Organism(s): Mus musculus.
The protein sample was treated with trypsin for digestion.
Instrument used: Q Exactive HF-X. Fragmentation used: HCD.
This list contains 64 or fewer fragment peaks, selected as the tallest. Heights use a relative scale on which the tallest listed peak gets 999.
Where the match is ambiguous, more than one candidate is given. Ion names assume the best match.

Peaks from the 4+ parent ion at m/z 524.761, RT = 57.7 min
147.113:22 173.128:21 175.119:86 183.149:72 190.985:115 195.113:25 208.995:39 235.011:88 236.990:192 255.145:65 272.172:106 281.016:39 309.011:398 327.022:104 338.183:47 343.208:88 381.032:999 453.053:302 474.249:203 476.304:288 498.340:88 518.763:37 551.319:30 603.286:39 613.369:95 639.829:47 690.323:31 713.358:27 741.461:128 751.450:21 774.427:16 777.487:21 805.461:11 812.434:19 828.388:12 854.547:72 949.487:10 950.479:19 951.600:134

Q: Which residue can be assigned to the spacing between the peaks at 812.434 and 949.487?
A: gap=137.053; residue=histidine (H); residue mass=137.059

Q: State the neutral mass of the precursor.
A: 2095.015 Da, i.e. (m/z − 1.00728) × 4.

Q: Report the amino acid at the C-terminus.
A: Arginine, symbol R.

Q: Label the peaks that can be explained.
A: {"474.25": "y(4)", "272.17": "y(2)", "343.21": "y(3)", "175.12": "y(1)", "255.15": "y(2)-NH3", "338.18": "b(3)", "639.83": "b(11)++", "603.29": "y(5)", "518.76": "b(9)++", "690.32": "y(6)", "713.36": "b(6)", "173.13": "a(2)", "812.43": "b(7)", "949.49": "b(8)"}

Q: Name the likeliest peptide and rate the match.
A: VTHLFDVHSLEQSEMAPR - secure

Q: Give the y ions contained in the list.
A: y1, y2, y3, y4, y5 and y6.

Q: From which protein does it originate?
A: Ubiquitin carboxyl-terminal hydrolase 30 (Usp30, A0A0G2JDF7), residues 183 to 200.

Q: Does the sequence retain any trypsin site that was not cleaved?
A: There are none.